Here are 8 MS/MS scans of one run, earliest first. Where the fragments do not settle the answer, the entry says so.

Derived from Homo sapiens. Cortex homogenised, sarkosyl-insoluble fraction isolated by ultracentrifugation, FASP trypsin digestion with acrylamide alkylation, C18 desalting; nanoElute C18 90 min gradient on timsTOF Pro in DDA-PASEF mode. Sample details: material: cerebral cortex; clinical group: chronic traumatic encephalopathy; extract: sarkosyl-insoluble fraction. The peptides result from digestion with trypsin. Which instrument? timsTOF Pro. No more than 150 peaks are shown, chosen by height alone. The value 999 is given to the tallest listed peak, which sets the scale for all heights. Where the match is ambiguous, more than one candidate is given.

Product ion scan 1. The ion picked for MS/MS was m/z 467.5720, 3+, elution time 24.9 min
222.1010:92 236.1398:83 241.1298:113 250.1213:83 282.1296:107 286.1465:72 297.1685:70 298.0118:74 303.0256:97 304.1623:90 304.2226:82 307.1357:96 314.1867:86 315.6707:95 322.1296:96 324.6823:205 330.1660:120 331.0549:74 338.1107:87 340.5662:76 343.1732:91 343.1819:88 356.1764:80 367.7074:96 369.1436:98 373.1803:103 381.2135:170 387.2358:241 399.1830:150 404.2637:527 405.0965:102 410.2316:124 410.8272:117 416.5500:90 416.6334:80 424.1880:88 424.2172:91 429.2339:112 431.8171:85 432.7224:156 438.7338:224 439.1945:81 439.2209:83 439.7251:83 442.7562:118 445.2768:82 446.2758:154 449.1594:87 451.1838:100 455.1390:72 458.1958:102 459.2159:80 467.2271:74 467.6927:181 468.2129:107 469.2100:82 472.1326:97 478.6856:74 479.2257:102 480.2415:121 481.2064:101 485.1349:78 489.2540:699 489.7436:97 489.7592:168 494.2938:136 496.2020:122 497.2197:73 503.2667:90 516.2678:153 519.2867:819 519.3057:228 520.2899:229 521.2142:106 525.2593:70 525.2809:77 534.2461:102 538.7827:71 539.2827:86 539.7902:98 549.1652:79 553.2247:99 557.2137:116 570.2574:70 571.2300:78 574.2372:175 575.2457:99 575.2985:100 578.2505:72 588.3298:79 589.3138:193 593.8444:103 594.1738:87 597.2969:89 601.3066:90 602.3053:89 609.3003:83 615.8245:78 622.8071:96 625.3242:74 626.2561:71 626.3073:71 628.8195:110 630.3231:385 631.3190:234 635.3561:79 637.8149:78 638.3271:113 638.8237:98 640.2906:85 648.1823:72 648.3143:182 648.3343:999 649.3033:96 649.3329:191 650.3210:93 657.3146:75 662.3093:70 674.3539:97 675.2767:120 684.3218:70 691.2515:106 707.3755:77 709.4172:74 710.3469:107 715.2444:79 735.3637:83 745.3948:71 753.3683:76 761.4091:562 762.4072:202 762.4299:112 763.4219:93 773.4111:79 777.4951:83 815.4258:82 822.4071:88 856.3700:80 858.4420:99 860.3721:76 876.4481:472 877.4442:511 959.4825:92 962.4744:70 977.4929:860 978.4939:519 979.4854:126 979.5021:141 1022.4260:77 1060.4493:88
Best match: GPS(-18.01)TVTDLEDTKR [0.75]; or GPST(-18.01)VTDLEDTKR [0.10]; or something unlisted [0.15]
Positional isomers that this scan does not fully resolve.
Precursor neutral mass: 1399.694 Da
Peak annotations, taking the likeliest candidate:
- 404.2637: y3
- 519.2867: y4
- 648.3343: y5
- 761.4091: y6
- 381.2135: y6++
- 876.4481: y7
- 438.7338: y7++
- 977.4929: y8
- 489.2540: y8++
- 538.7827: y9++
- 589.3138: y10++
- 424.2172: b5
- 525.2593: b6
- 640.2906: b7
- 753.3683: b8
- 387.2358: y3-NH3
- 630.3231: y5-H2O
- 315.6707: y5-H2O++
- 858.4420: y7-H2O
- 959.4825: y8-H2O
- 480.2415: y8-H2O++
- 307.1357: b4-H2O
- 735.3637: b8-H2O
- 330.1660: int TDL
- 429.2339: int VTDL
- 489.7592: y8++ 13C
- 520.2899: y4 13C
- 539.2827: y9++ 13C
- 649.3329: y5 13C
- 762.4072: y6 13C
- 877.4442: y7 13C
- 978.4939: y8 13C
- 979.5021: y8 13C2

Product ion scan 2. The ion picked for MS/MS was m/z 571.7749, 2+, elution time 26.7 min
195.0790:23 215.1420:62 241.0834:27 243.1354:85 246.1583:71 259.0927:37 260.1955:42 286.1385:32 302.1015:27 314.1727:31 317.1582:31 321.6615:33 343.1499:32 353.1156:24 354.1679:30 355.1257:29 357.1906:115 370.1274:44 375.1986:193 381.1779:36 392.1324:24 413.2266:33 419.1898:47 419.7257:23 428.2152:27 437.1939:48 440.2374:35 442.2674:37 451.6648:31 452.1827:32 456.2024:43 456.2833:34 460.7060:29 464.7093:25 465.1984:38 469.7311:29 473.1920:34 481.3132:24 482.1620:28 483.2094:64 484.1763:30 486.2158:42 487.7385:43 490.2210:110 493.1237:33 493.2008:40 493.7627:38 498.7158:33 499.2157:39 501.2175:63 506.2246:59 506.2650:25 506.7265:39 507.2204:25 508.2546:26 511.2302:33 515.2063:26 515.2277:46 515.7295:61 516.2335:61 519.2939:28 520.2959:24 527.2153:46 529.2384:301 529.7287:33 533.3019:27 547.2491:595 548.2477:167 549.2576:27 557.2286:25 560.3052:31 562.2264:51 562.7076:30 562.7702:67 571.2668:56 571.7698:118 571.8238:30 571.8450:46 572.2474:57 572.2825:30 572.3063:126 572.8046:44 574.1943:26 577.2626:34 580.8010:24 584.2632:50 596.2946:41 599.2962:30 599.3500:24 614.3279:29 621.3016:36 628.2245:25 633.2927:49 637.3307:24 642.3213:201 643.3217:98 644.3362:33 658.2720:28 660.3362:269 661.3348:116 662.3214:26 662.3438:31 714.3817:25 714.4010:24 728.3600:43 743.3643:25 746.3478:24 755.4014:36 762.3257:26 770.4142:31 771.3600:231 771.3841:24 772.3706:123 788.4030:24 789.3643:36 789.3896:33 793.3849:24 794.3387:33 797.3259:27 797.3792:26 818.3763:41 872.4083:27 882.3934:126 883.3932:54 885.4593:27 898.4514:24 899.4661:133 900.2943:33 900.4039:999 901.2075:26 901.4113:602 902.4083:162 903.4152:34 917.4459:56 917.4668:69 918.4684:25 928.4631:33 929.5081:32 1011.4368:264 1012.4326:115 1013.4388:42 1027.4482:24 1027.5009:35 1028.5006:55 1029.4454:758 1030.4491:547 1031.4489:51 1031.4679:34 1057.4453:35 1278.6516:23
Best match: IEEE(-18.01)LGDEAR [0.60]; or IEE(-18.01)ELGDEAR [0.25]
Positional isomers that this scan does not fully resolve.
Precursor neutral mass: 1141.535 Da
Peak annotations, taking the likeliest candidate:
- 246.1583: y2
- 375.1986: y3
- 490.2210: y4
- 547.2491: y5
- 660.3362: y6
- 771.3600: y7
- 900.4039: y8
- 1029.4454: y9
- 515.2277: y9++
- 243.1354: b2
- 483.2094: b4
- 596.2946: b5
- 357.1906: y3-H2O
- 473.1920: y4-NH3
- 529.2384: y5-H2O
- 642.3213: y6-H2O
- 321.6615: y6-H2O++
- 882.3934: y8-H2O
- 1011.4368: y9-H2O
- 506.2246: y9-H2O++
- 354.1679: b3-H2O
- 465.1984: b4-H2O
- 215.1420: a2
- 562.7702: precursor-H2O++
- 571.7698: precursor++
- 241.0834: int EE(-18.01)
- 259.0927: int EE
- 286.1385: int LGD
- 370.1274: int EEE(-18.01)
- 506.7265: y9-H2O++ 13C
- 548.2477: y5 13C
- 643.3217: y6-H2O 13C
- 661.3348: y6 13C
- 662.3438: y6 13C2
- 883.3932: y8-H2O 13C
- 901.4113: y8 13C
- 902.4083: y8 13C2
- 903.4152: y8 13C3
- 1012.4326: y9-H2O 13C
- 1013.4388: y9-H2O 13C2
- 1030.4491: y9 13C
- 1031.4489: y9 13C2

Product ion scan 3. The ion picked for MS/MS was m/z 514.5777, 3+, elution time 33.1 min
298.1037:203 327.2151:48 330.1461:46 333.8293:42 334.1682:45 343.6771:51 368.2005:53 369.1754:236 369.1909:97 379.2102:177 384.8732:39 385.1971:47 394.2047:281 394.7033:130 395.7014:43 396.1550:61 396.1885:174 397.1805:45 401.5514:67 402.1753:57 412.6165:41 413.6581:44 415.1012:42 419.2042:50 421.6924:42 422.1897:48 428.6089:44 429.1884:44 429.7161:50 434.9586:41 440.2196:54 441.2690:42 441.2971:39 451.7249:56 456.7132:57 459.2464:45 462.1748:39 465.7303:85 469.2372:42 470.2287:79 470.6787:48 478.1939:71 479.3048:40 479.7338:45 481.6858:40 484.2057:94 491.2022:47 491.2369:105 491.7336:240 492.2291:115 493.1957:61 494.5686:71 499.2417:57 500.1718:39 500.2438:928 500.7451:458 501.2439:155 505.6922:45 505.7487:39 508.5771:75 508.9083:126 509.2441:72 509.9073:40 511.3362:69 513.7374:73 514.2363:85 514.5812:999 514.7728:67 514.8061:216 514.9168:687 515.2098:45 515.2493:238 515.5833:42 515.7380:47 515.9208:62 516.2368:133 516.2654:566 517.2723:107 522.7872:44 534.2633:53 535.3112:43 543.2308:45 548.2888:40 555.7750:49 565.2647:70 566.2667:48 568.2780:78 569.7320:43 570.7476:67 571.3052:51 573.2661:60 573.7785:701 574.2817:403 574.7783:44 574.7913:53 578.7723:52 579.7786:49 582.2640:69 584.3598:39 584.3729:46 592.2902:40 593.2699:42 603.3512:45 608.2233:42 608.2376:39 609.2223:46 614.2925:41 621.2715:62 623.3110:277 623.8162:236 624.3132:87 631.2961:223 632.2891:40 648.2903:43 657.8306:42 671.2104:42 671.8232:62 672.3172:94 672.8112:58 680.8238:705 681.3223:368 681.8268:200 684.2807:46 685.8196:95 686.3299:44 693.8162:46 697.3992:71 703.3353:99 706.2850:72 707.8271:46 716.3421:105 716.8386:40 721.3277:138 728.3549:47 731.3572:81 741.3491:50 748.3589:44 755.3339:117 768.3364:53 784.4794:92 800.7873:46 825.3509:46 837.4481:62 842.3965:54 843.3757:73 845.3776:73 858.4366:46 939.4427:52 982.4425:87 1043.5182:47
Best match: no peptide assigned
Precursor neutral mass: 1540.711 Da

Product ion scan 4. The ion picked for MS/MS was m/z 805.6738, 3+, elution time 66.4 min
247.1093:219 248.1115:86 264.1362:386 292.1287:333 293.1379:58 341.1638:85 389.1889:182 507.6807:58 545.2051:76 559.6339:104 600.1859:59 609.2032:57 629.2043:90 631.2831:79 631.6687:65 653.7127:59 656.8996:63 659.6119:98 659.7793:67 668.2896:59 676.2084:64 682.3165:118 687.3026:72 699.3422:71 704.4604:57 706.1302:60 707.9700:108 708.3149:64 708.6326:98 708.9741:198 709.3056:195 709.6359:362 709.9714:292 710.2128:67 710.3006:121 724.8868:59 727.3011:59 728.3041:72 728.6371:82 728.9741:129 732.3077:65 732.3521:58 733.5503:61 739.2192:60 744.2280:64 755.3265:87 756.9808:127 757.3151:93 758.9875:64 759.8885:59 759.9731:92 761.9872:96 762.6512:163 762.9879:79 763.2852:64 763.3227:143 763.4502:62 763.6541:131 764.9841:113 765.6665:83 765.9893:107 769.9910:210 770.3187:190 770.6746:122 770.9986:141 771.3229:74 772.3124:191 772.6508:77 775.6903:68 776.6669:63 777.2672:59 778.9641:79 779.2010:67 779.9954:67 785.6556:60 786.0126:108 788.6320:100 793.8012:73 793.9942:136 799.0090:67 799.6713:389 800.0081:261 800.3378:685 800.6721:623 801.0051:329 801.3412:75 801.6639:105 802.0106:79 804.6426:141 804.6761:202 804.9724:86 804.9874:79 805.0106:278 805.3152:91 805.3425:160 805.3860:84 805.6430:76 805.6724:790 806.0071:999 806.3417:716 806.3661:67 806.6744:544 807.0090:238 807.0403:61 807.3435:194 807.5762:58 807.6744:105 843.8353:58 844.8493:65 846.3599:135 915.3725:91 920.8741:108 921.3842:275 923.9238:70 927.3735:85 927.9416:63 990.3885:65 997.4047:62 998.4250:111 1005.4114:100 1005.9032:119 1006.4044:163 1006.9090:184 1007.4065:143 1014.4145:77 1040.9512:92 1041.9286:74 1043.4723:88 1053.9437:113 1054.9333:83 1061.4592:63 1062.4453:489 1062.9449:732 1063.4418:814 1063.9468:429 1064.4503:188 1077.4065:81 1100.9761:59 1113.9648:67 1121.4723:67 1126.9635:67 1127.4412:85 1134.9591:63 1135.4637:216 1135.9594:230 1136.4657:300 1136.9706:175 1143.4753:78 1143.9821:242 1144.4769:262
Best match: unassigned
Precursor neutral mass: 2414.000 Da

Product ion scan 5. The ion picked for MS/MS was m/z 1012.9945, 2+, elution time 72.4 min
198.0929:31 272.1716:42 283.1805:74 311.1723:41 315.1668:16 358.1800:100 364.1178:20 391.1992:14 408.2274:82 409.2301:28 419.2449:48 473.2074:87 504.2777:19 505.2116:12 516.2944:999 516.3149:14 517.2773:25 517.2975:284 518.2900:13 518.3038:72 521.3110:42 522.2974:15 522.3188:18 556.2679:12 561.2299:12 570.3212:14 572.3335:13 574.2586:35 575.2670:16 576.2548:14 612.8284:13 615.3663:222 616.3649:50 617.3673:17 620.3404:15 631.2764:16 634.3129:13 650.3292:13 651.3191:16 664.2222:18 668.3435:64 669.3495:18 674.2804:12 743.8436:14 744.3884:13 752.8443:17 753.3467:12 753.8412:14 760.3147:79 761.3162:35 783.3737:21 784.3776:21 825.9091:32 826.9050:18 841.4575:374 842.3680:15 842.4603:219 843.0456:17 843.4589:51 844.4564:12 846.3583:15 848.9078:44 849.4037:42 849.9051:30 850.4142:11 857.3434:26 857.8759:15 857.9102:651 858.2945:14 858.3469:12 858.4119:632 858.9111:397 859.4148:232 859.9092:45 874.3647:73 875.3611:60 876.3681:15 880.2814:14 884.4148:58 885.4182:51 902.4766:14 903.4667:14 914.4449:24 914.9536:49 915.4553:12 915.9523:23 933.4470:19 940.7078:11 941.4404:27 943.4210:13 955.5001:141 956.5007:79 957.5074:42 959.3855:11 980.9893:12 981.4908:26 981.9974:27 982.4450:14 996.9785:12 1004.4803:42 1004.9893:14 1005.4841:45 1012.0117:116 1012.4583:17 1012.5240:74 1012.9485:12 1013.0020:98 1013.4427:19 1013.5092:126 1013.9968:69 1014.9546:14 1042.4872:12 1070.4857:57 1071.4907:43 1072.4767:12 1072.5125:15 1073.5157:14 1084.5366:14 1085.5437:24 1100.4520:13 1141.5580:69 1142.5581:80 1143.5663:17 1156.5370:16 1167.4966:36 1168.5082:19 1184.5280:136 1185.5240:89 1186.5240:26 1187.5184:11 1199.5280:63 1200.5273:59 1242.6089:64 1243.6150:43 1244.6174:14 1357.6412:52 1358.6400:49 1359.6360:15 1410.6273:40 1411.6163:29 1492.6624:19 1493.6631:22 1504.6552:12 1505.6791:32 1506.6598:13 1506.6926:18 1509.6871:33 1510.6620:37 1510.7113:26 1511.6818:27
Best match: (+27.99)-ANIPIMDTGENPEVPFPR [0.30]; or something unlisted [0.70]
Precursor neutral mass: 2023.974 Da
Peak annotations:
- 272.1716: y2
- 419.2449: y3
- 516.2944: y4
- 615.3663: y5
- 841.4575: y7
- 955.5001: y8
- 1084.5366: y9
- 1141.5580: y10
- 1242.6089: y11
- 1357.6412: y12
- 668.3435: b6
- 783.3737: b7
- 884.4148: b8
- 941.4404: b9
- 1070.4857: b10
- 1184.5280: b11
- 1410.6273: b13
- 1509.6871: b14
- 650.3292: b6-H2O
- 651.3191: b6-NH3
- 1167.4966: b11-NH3
- 1492.6624: b14-NH3
- 1042.4872: a10
- 1156.5370: a11
- 1004.4803: precursor-NH3++
- 517.2975: y4 13C
- 518.3038: y4 13C2
- 616.3649: y5 13C
- 617.3673: y5 13C2
- 669.3495: b6 13C
- 784.3776: b7 13C
- 842.4603: y7 13C
- 843.4589: y7 13C2
- 844.4564: y7 13C3
- 885.4182: b8 13C
- 956.5007: y8 13C
- 957.5074: y8 13C2
- 1004.9893: precursor-NH3++ 13C
- 1071.4907: b10 13C
- 1142.5581: y10 13C
- 1143.5663: y10 13C2
- 1168.5082: b11-NH3 13C
- 1185.5240: b11 13C
- 1186.5240: b11 13C2
- 1187.5184: b11 13C3
- 1243.6150: y11 13C
- 1244.6174: y11 13C2
- 1358.6400: y12 13C
- 1359.6360: y12 13C2
- 1493.6631: b14-NH3 13C

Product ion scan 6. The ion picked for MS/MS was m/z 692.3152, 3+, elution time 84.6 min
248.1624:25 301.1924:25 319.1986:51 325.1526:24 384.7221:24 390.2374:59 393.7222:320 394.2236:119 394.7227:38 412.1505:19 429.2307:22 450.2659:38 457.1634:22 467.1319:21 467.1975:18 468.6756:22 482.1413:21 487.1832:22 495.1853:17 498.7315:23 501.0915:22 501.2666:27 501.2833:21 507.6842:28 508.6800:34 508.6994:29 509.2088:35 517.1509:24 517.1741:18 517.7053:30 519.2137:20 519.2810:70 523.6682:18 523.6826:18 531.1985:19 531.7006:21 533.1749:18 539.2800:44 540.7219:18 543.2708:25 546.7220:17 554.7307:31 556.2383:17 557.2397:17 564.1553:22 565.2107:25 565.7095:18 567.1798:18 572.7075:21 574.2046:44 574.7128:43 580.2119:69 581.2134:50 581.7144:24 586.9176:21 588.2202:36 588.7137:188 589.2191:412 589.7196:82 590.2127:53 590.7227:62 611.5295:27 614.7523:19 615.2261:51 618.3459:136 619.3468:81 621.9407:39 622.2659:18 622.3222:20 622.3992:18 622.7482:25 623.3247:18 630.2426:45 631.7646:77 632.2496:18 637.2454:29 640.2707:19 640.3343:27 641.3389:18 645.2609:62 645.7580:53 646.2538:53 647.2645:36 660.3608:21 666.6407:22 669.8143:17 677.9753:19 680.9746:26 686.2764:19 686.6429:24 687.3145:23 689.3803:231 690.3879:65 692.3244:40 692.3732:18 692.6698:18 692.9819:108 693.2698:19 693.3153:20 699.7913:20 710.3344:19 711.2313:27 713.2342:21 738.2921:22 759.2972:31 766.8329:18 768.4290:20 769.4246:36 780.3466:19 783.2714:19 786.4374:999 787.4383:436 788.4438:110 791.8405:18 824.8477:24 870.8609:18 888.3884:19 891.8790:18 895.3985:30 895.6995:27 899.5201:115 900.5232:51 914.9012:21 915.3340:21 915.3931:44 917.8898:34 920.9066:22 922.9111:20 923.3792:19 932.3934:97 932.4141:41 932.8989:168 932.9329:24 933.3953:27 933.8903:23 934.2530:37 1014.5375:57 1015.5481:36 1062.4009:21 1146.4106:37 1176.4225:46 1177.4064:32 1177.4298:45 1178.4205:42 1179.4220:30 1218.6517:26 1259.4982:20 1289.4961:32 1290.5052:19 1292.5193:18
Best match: LVSQDNFGFDLPAVEAATK + an iron(III) ion in place of three protons (+52.911 Da) (site open) [0.90]
Precursor neutral mass: 2073.924 Da
Peak annotations:
- 248.1624: y2
- 319.1986: y3
- 390.2374: y4
- 519.2810: y5
- 618.3459: y6
- 689.3803: y7
- 786.4374: y8
- 393.7222: y8++
- 899.5201: y9
- 450.2659: y9++
- 1014.5375: y10
- 1218.6517: y12
- 888.3884: y16++
- 1176.4225: b10
- 1289.4961: b11
- 301.1924: y3-H2O
- 501.2666: y5-H2O
- 768.4290: y8-H2O
- 769.4246: y8-NH3
- 384.7221: y8-H2O++
- 923.3792: y17-NH3++
- 686.6429: precursor-NH3+++
- 467.1975: int FGFD
- 539.2800: int PAVEAA
- 394.2236: y8++ 13C
- 394.7227: y8++ 13C2
- 619.3468: y6 13C
- 690.3879: y7 13C
- 787.4383: y8 13C
- 788.4438: y8 13C2
- 900.5232: y9 13C
- 1015.5481: y10 13C
- 1177.4298: b10 13C
- 1290.5052: b11 13C

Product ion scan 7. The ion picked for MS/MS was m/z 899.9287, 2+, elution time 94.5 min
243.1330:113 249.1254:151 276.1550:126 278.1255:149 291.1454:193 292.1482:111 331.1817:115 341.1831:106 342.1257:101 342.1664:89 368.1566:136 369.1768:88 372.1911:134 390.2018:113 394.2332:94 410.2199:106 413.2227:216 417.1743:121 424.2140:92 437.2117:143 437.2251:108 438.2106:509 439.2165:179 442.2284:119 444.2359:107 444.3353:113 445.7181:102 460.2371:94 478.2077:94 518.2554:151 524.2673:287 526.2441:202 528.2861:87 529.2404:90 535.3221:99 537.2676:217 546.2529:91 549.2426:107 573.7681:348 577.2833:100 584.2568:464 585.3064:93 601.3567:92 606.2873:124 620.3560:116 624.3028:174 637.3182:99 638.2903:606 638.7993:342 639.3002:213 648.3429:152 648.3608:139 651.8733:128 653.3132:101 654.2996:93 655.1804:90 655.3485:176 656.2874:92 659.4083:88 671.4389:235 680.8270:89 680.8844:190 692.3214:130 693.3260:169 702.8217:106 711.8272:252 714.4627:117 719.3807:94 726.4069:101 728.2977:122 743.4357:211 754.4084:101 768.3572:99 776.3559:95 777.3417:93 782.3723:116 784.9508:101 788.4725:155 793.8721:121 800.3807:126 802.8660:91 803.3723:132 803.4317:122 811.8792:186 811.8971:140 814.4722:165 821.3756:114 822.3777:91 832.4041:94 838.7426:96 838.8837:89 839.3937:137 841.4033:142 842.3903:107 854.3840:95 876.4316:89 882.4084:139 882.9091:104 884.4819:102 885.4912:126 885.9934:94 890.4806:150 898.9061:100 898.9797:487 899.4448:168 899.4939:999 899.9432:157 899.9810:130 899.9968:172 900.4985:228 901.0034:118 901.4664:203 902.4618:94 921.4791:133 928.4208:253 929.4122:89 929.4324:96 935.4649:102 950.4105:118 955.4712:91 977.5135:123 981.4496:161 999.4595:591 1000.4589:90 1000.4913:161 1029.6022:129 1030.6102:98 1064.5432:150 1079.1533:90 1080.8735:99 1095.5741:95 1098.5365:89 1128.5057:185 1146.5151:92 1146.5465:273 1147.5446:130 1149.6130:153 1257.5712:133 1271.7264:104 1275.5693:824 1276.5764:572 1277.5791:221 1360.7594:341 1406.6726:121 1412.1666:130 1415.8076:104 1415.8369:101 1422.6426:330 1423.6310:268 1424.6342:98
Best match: ELT(-18.01)EEKESAFEFLSSA [0.30]; or ELTEEKE(-18.01)SAFEFLSSA [0.15]; or ELTE(-18.01)EKESAFEFLSSA [0.15]; or ELTEE(-18.01)KESAFEFLSSA [0.15]; or something unlisted [0.25]
Positional isomers that this scan does not fully resolve.
Precursor neutral mass: 1797.843 Da
Peak annotations, taking the likeliest candidate:
- 524.2673: y5
- 653.3132: y6
- 800.3807: y7
- 243.1330: b2
- 584.2568: b5
- 841.4033: b7
- 928.4208: b8
- 999.4595: b9
- 1146.5151: b10
- 573.7681: b10++
- 1275.5693: b11
- 638.2903: b11++
- 1422.6426: b12
- 711.8272: b12++
- 768.3572: b13++
- 811.8792: b14++
- 782.3723: y7-H2O
- 981.4496: b9-H2O
- 1128.5057: b10-H2O
- 1257.5712: b11-H2O
- 702.8217: b12-H2O++
- 802.8660: b14-H2O++
- 803.3723: b14-NH3++
- 372.1911: int EFL-H2O
- 390.2018: int EFL
- 537.2676: int FEFL
- 929.4324: b8 13C
- 1000.4589: b9 13C
- 1276.5764: b11 13C
- 1277.5791: b11 13C2

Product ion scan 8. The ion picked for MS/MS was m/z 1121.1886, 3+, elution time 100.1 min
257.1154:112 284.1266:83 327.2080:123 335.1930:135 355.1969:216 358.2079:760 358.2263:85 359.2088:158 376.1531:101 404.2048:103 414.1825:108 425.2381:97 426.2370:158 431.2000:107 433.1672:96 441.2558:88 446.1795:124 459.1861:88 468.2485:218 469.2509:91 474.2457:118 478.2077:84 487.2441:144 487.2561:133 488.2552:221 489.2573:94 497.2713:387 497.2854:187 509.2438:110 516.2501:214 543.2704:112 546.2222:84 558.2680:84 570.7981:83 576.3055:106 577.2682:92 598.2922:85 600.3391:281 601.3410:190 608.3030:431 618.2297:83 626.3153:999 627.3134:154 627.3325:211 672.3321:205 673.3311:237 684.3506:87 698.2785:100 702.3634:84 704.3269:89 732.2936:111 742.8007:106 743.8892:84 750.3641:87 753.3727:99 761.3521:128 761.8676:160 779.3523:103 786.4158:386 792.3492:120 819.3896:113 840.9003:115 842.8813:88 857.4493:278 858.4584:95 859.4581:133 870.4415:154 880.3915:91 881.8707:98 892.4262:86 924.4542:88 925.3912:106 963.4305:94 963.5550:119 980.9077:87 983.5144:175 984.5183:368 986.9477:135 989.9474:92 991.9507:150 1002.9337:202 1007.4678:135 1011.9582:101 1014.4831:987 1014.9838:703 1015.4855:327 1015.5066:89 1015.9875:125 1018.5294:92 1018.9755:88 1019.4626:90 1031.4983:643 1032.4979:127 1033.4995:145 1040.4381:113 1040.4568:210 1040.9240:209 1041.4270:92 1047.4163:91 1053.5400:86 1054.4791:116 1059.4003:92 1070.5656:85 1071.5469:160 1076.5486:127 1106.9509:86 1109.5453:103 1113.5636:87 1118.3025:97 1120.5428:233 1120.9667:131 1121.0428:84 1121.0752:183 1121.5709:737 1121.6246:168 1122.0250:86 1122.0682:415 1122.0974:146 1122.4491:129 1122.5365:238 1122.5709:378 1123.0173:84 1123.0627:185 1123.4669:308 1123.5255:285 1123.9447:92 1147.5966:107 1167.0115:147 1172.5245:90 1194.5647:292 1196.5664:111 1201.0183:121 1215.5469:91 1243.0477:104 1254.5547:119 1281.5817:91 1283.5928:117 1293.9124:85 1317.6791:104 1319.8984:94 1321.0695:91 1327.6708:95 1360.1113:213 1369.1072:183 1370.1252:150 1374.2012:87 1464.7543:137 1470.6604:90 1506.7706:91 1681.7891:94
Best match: SAPVAAEPFLSGTSSNYVEEMYC(+71.04)AWLENPK [0.90]
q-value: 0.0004; Precursor neutral mass: 3360.544 Da
Peak annotations:
- 358.2079: y3
- 487.2561: y4
- 600.3391: y5
- 786.4158: y6
- 857.4493: y7
- 1031.4983: y8
- 516.2501: y8++
- 1194.5647: y9
- 792.3492: y12++
- 355.1969: b4
- 426.2370: b5
- 497.2713: b6
- 626.3153: b7
- 870.4415: b9
- 983.5144: b10
- 1070.5656: b11
- 1014.4831: y8-NH3
- 1360.1113: y23-NH3++
- 608.3030: b7-H2O
- 1109.5453: b12-H2O
- 468.2485: int PVAAE
- 359.2088: y3 13C
- 469.2509: int PVAAE 13C
- 601.3410: y5 13C
- 627.3134: b7 13C
- 858.4584: y7 13C
- 1015.4855: y8-NH3 13C
- 1032.4979: y8 13C
- 1033.4995: y8 13C2